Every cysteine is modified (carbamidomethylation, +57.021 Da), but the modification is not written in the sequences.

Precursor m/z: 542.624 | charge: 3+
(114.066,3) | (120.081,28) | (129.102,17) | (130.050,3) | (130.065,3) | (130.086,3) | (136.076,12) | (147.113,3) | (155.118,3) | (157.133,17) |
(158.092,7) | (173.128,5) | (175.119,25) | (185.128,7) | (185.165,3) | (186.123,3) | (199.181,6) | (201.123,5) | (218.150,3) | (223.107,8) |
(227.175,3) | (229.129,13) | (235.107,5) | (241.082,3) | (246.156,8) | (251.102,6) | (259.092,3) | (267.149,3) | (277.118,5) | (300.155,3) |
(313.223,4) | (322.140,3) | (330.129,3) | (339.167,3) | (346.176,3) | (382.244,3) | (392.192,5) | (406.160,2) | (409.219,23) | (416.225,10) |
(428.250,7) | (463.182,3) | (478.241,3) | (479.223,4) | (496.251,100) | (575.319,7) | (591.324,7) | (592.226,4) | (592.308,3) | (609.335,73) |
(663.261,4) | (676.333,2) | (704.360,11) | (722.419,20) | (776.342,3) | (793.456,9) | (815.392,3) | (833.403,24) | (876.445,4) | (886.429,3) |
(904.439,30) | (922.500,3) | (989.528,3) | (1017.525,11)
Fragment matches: 175.119 y1; 246.156 y2; 409.219 y3; 496.251 y4; 609.335 y5; 722.419 y6; 793.456 y7; 922.500 y8; 313.223 b3; 428.250 b4; 575.319 b5; 704.360 b6; 833.403 b7; 904.439 b8; 1017.525 b9; 158.092 y1-NH3; 229.129 y2-NH3; 392.192 y3-NH3; 478.241 y4-H2O; 479.223 y4-NH3; 591.324 y5-H2O; 592.308 y5-NH3; 815.392 b7-H2O; 886.429 b8-H2O; 876.445 a8; 989.528 a9; 157.133 internal-LA-CO; 173.128 internal-LS-CO; 185.128 internal-LA; 199.181 internal-LL-CO; 201.123 internal-LS; 223.107 internal-SY-CO; 227.175 internal-LL; 235.107 internal-YA; 241.082 internal-EE-H2O; 251.102 internal-SY; 259.092 internal-EE; 277.118 internal-FE; 300.155 internal-LAD; 322.140 internal-SYA; 330.129 internal-EEA; 406.160 internal-FEE; 463.182 internal-ADFE; 120.081 immonium F; 136.076 immonium Y
Sequence: KLADFEEALLSYAR (confidence 99%)
Mods: none; Chemical formula: C74H116N18O23; Calculated mass: 1624.8461 Da; Explained intensity: 87%; Bonds covered: 11 of 13; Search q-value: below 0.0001; Source protein: ATP synthase subunit alpha (atpA, B6EHT9); Taxon: Aliivibrio salmonicida; Neutral mass: 1624.850 Da; Stretches of unproven order: K1-A3

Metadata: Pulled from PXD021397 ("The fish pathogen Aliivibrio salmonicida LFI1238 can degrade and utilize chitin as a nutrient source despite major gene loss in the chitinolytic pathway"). Origin (species): Aliivibrio salmonicida LFI1238. Enzymatic digestion was performed using trypsin. Measured on Q Exactive (HCD).